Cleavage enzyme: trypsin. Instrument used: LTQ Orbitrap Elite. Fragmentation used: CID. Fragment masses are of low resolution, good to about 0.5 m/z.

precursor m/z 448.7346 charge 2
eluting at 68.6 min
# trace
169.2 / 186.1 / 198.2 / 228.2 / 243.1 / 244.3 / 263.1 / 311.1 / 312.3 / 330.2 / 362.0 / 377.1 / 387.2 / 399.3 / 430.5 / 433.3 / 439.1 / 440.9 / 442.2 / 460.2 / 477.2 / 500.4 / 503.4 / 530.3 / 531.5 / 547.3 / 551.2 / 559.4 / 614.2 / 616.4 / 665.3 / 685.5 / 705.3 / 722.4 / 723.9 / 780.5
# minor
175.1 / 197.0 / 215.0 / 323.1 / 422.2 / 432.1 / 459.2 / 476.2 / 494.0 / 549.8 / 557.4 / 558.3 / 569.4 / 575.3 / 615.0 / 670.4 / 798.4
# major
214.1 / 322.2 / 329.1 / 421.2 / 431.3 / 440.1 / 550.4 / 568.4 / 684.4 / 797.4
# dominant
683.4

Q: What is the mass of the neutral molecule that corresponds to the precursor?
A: Applying (m/z − 1.00728) × 2 yields 895.455 Da.

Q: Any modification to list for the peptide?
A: Nope.

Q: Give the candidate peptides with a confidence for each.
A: VNDFVFR
P(correct): 99%
Also possible: none in contention

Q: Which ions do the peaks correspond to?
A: y1+ at 175.1, y2+ at 322.2, y3+ at 421.2, y4+ at 568.4, y5+ at 683.4, y6+ at 797.4, y6++ at 399.3, b2+ at 214.1, b3+ at 329.1, b4+ at 476.2, b5+ at 575.3, b6+ at 722.4, y5-H2O+ at 665.3, b2-NH3+ at 197.0, b3-H2O+ at 311.1, b3-NH3+ at 312.3, b4-NH3+ at 459.2, b5-H2O+ at 557.4, b6-NH3+ at 705.3, precursor-H2O++ at 440.1, y3+ M+1 at 422.2, b4-NH3+ M+1 at 460.2, b4+ M+1 at 477.2, y4+ M+1 at 569.4, y5+ M+1 at 684.4, y6+ M+1 at 798.4

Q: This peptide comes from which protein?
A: Branched-chain amino acid transport system substrate-binding protein (HNR31_002564, A0A7V9Z872), residues 155 to 161.

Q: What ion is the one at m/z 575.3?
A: It is b5+ at m/z 575.3: the first 5 residues (VNDFV), charge 1+.

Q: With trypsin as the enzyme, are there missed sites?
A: No, none.